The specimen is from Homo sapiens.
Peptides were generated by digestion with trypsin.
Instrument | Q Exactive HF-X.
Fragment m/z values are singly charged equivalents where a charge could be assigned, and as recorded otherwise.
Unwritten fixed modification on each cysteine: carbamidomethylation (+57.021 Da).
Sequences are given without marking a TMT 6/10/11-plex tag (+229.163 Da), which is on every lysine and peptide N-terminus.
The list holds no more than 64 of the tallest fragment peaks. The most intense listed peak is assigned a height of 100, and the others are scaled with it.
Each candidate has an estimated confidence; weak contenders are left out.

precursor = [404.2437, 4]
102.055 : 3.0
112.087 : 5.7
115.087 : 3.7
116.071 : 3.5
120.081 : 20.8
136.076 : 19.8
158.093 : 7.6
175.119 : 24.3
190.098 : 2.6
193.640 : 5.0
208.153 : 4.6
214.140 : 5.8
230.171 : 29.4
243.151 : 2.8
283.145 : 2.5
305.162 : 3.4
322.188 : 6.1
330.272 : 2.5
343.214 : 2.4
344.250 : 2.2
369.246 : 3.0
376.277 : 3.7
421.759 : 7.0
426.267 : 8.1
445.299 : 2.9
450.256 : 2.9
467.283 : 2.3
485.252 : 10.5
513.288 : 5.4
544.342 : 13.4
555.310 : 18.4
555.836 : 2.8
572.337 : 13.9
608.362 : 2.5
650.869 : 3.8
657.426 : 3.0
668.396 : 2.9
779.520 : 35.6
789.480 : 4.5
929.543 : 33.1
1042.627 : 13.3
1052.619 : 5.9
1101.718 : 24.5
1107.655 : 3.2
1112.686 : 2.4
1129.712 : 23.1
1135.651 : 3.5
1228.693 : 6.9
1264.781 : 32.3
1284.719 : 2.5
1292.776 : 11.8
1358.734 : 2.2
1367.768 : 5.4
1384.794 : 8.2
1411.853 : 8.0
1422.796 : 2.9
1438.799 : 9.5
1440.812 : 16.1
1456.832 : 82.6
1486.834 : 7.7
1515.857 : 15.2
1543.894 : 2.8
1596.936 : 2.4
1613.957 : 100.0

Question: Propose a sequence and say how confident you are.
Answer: RGELSKYFR
Chance of being right: 99%

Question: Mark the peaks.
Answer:
  102.06 immonium E
  112.09 immonium R-NH3
  120.08 immonium F
  136.08 immonium Y
  158.09 y1-NH3
  175.12 y1
  193.64 b1²⁺
  230.17 cleaved tag
  305.16 y2-NH3
  322.19 y2
  343.21 b4²⁺
  421.76 y4²⁺
  426.27 b2-NH3
  485.25 y3
  544.34 a3
  555.31 b3-NH3
  572.34 b3
  608.36 int. SKY
  668.40 b4-NH3
  929.54 y5
  1042.63 y6
  1101.72 a6
  1112.69 b6-NH3
  1129.71 b6
  1228.69 y8
  1264.78 a7
  1292.78 b7
  1613.96 p

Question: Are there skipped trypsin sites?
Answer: Missed cleavage count: 2; located after R1 and K6.

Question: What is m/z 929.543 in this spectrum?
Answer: The signal at m/z 929.543 corresponds to y5, namely the last 5 residues (SKYFR), charge 1+.

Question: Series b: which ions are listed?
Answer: b1, b3, b4, b6 and b7.